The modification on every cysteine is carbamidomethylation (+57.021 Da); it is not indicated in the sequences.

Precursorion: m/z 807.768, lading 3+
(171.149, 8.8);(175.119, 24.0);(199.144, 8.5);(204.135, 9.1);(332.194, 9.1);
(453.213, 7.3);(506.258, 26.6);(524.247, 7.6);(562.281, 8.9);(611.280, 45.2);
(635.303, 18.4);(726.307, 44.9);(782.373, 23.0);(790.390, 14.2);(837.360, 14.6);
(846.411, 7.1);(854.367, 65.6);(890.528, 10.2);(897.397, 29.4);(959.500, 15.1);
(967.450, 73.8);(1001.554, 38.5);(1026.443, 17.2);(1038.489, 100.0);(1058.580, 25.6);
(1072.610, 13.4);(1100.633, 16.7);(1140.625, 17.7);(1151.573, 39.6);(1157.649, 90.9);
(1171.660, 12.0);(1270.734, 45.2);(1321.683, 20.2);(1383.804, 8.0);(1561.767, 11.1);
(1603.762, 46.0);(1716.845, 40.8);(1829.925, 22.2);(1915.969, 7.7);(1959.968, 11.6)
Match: VVLVHGNGPQVGLLALQN(deam)SAYDR
Reliability: 0.99
Formula: C107H173N31O33
Intensity explained: 63%
Backbone bonds with an ion: 13 of 22
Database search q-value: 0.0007
Order not shown by the fragments: L3-Q10, Y21-D22
Interpreted peaks:
171.149: a2
175.119: y1
199.144: b2
453.213: y3
524.247: y4
611.280: y5
726.307: y6
854.367: y7
967.450: y8
1001.554: b10
1038.489: y9
1100.633: b11
1140.625: b12-NH3
1151.573: y10
1157.649: b12
1270.734: b13
1321.683: y12
1383.804: b14

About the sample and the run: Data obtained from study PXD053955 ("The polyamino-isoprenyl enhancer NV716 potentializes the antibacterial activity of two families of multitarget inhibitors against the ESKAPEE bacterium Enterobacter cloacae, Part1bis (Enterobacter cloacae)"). Taxonomy: Enterobacter cloacae. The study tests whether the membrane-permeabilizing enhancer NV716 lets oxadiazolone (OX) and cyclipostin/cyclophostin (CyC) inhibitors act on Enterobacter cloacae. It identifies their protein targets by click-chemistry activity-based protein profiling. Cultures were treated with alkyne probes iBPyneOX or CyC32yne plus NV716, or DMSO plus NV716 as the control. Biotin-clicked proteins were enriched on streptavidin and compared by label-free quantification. enzyme=trypsin. These spectra were measured on Q Exactive Plus. The software merged each recognised isotope cluster into one peak at charge 1.